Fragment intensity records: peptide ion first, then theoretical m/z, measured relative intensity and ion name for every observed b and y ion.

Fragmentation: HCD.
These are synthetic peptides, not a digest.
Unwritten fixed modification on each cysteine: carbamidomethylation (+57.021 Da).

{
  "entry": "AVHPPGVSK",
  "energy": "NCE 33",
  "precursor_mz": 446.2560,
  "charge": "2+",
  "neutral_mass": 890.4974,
  "ions": [
  {"mass": 584.340, "h": 100, "ion": "y6"},
  {"mass": 308.172, "h": 30, "ion": "b3"},
  {"mass": 361.203, "h": 28, "ion": "y7 2+"},
  {"mass": 487.287, "h": 19, "ion": "y5"},
  {"mass": 234.145, "h": 10, "ion": "y2"},
  {"mass": 292.674, "h": 9, "ion": "y6 2+"},
  {"mass": 147.113, "h": 7, "ion": "y1"},
  {"mass": 721.399, "h": 5, "ion": "y7"},
  {"mass": 658.367, "h": 4, "ion": "b7"},
  {"mass": 390.235, "h": 3, "ion": "y4"},
  {"mass": 559.299, "h": 3, "ion": "b6"},
  {"mass": 171.113, "h": 2, "ion": "b2"},
  {"mass": 405.224, "h": 1, "ion": "b4"},
  {"mass": 333.213, "h": 1, "ion": "y3"},
  {"mass": 745.399, "h": 1, "ion": "b8"},
  {"mass": 410.737, "h": 1, "ion": "y8 2+"}
]
}

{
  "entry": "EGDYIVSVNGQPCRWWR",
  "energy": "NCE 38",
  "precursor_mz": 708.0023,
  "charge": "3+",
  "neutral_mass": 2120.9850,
  "ions": [
  {"mass": 772.881, "h": 100, "ion": "y12 2+"},
  {"mass": 723.346, "h": 71, "ion": "y11 2+"},
  {"mass": 175.119, "h": 66, "ion": "y1"},
  {"mass": 302.098, "h": 34, "ion": "b3"},
  {"mass": 829.423, "h": 32, "ion": "y13 2+"},
  {"mass": 547.278, "h": 19, "ion": "y3"},
  {"mass": 630.296, "h": 18, "ion": "y9 2+"},
  {"mass": 679.830, "h": 14, "ion": "y10 2+"},
  {"mass": 910.954, "h": 9, "ion": "y14 2+"},
  {"mass": 480.735, "h": 9, "ion": "y6 2+"},
  {"mass": 361.198, "h": 9, "ion": "y2"},
  {"mass": 573.275, "h": 7, "ion": "y8 2+"},
  {"mass": 465.162, "h": 5, "ion": "b4"},
  {"mass": 960.462, "h": 4, "ion": "y6"}
]
}

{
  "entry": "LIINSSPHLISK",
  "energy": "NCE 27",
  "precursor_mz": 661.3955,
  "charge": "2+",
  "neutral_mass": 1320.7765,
  "ions": [
  {"mass": 1095.616, "h": 100, "ion": "y10"},
  {"mass": 227.175, "h": 100, "ion": "b2"},
  {"mass": 548.311, "h": 96, "ion": "y10 2+"},
  {"mass": 982.532, "h": 88, "ion": "y9"},
  {"mass": 868.489, "h": 43, "ion": "y8"},
  {"mass": 234.145, "h": 28, "ion": "y2"},
  {"mass": 781.457, "h": 26, "ion": "y7"},
  {"mass": 604.854, "h": 16, "ion": "y11 2+"},
  {"mass": 347.229, "h": 15, "ion": "y3"},
  {"mass": 491.769, "h": 15, "ion": "y9 2+"},
  {"mass": 1088.646, "h": 15, "ion": "b10"},
  {"mass": 862.478, "h": 13, "ion": "b8"},
  {"mass": 340.259, "h": 12, "ion": "b3"},
  {"mass": 975.562, "h": 11, "ion": "b9"},
  {"mass": 460.313, "h": 8, "ion": "y4"},
  {"mass": 147.113, "h": 6, "ion": "y1"},
  {"mass": 454.302, "h": 6, "ion": "b4"},
  {"mass": 597.372, "h": 5, "ion": "y5"},
  {"mass": 541.334, "h": 5, "ion": "b5"},
  {"mass": 1175.678, "h": 2, "ion": "b11"},
  {"mass": 434.748, "h": 2, "ion": "y8 2+"},
  {"mass": 1208.700, "h": 2, "ion": "y11"},
  {"mass": 628.366, "h": 1, "ion": "b6"}
]
}

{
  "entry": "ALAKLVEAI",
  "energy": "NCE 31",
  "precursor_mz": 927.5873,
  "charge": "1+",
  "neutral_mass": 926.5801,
  "ions": [
  {"mass": 497.345, "h": 100, "ion": "b5"},
  {"mass": 596.413, "h": 68, "ion": "b6"},
  {"mass": 384.261, "h": 38, "ion": "b4"},
  {"mass": 725.456, "h": 35, "ion": "b7"},
  {"mass": 796.493, "h": 31, "ion": "b8"},
  {"mass": 185.128, "h": 18, "ion": "b2"},
  {"mass": 672.429, "h": 17, "ion": "y6"},
  {"mass": 256.166, "h": 16, "ion": "b3"},
  {"mass": 743.466, "h": 7, "ion": "y7"},
  {"mass": 332.182, "h": 3, "ion": "y3"}
]
}

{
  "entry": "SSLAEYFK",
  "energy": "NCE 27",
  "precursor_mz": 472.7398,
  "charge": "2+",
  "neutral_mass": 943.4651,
  "ions": [
  {"mass": 657.324, "h": 100, "ion": "y5"},
  {"mass": 770.408, "h": 64, "ion": "y6"},
  {"mass": 175.071, "h": 34, "ion": "b2"},
  {"mass": 586.287, "h": 27, "ion": "y4"},
  {"mass": 457.245, "h": 16, "ion": "y3"},
  {"mass": 294.181, "h": 15, "ion": "y2"},
  {"mass": 385.708, "h": 13, "ion": "y6 2+"},
  {"mass": 857.440, "h": 11, "ion": "y7"},
  {"mass": 147.113, "h": 8, "ion": "y1"},
  {"mass": 288.155, "h": 7, "ion": "b3"},
  {"mass": 359.193, "h": 2, "ion": "b4"},
  {"mass": 429.224, "h": 2, "ion": "y7 2+"},
  {"mass": 488.235, "h": 1, "ion": "b5"},
  {"mass": 329.166, "h": 1, "ion": "y5 2+"},
  {"mass": 651.298, "h": 1, "ion": "b6"}
]
}

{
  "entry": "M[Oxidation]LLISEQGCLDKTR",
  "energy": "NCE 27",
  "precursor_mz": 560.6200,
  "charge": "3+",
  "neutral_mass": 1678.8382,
  "ions": [
  {"mass": 653.825, "h": 100, "ion": "y11 2+"},
  {"mass": 710.367, "h": 96, "ion": "y12 2+"},
  {"mass": 597.283, "h": 84, "ion": "y10 2+"},
  {"mass": 374.211, "h": 36, "ion": "b3"},
  {"mass": 261.127, "h": 32, "ion": "b2"},
  {"mass": 766.909, "h": 12, "ion": "y13 2+"},
  {"mass": 553.767, "h": 11, "ion": "y9 2+"},
  {"mass": 849.425, "h": 10, "ion": "y7"},
  {"mass": 489.245, "h": 9, "ion": "y8 2+"},
  {"mass": 519.289, "h": 6, "ion": "y4"},
  {"mass": 404.262, "h": 6, "ion": "y3"},
  {"mass": 1193.558, "h": 5, "ion": "y10"},
  {"mass": 632.373, "h": 4, "ion": "y5"},
  {"mass": 977.483, "h": 4, "ion": "y8"},
  {"mass": 425.216, "h": 4, "ion": "y7 2+"},
  {"mass": 792.403, "h": 3, "ion": "y6"},
  {"mass": 487.295, "h": 3, "ion": "b4"},
  {"mass": 276.167, "h": 2, "ion": "y2"},
  {"mass": 175.119, "h": 2, "ion": "y1"},
  {"mass": 1106.526, "h": 1, "ion": "y9"},
  {"mass": 202.634, "h": 1, "ion": "y3 2+"},
  {"mass": 396.705, "h": 1, "ion": "y6 2+"},
  {"mass": 702.847, "h": 1, "ion": "b12 2+"},
  {"mass": 316.690, "h": 1, "ion": "y5 2+"},
  {"mass": 574.327, "h": 1, "ion": "b5"},
  {"mass": 260.148, "h": 1, "ion": "y4 2+"},
  {"mass": 888.450, "h": 1, "ion": "b8"},
  {"mass": 1306.642, "h": 1, "ion": "y11"}
]
}

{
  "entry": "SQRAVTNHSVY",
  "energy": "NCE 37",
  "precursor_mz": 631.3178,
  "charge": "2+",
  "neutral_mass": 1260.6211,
  "ions": [
  {"mass": 757.395, "h": 100, "ion": "b7"},
  {"mass": 447.731, "h": 39, "ion": "b8 2+"},
  {"mass": 491.247, "h": 37, "ion": "b9 2+"},
  {"mass": 643.352, "h": 10, "ion": "b6"},
  {"mass": 894.454, "h": 8, "ion": "b8"},
  {"mass": 542.305, "h": 8, "ion": "b5"},
  {"mass": 182.081, "h": 6, "ion": "y1"},
  {"mass": 372.199, "h": 4, "ion": "b3"},
  {"mass": 216.098, "h": 4, "ion": "b2"},
  {"mass": 443.236, "h": 3, "ion": "b4"},
  {"mass": 540.781, "h": 3, "ion": "b10 2+"},
  {"mass": 505.241, "h": 2, "ion": "y4"},
  {"mass": 981.486, "h": 2, "ion": "b9"},
  {"mass": 379.201, "h": 1, "ion": "b7 2+"},
  {"mass": 281.150, "h": 1, "ion": "y2"},
  {"mass": 523.773, "h": 1, "ion": "y9 2+"}
]
}

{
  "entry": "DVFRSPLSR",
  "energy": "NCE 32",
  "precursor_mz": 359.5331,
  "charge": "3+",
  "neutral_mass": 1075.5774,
  "ions": [
  {"mass": 431.748, "h": 100, "ion": "y7 2+"},
  {"mass": 175.119, "h": 28, "ion": "y1"},
  {"mass": 559.320, "h": 27, "ion": "y5"},
  {"mass": 472.288, "h": 20, "ion": "y4"},
  {"mass": 262.151, "h": 18, "ion": "y2"},
  {"mass": 375.235, "h": 12, "ion": "y3"},
  {"mass": 358.214, "h": 10, "ion": "y6 2+"},
  {"mass": 481.283, "h": 5, "ion": "y8 2+"},
  {"mass": 215.103, "h": 4, "ion": "b2"},
  {"mass": 605.304, "h": 3, "ion": "b5"},
  {"mass": 236.648, "h": 3, "ion": "y4 2+"},
  {"mass": 518.272, "h": 3, "ion": "b4"},
  {"mass": 280.164, "h": 2, "ion": "y5 2+"}
]
}

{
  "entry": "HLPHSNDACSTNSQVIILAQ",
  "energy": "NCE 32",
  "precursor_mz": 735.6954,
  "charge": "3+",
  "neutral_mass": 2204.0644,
  "ions": [
  {"mass": 824.860, "h": 100, "ion": "b15 2+"},
  {"mass": 775.326, "h": 89, "ion": "b14 2+"},
  {"mass": 147.076, "h": 80, "ion": "y1"},
  {"mass": 218.114, "h": 49, "ion": "y2"},
  {"mass": 881.402, "h": 38, "ion": "b16 2+"},
  {"mass": 711.297, "h": 30, "ion": "b13 2+"},
  {"mass": 251.150, "h": 22, "ion": "b2"},
  {"mass": 667.781, "h": 18, "ion": "b12 2+"},
  {"mass": 872.401, "h": 11, "ion": "b8"},
  {"mass": 331.198, "h": 8, "ion": "y3"},
  {"mass": 401.186, "h": 7, "ion": "b7 2+"},
  {"mass": 1032.432, "h": 7, "ion": "b9"},
  {"mass": 937.944, "h": 7, "ion": "b17 2+"},
  {"mass": 560.235, "h": 7, "ion": "b10 2+"},
  {"mass": 801.364, "h": 6, "ion": "b7"},
  {"mass": 1334.554, "h": 5, "ion": "b12"}
]
}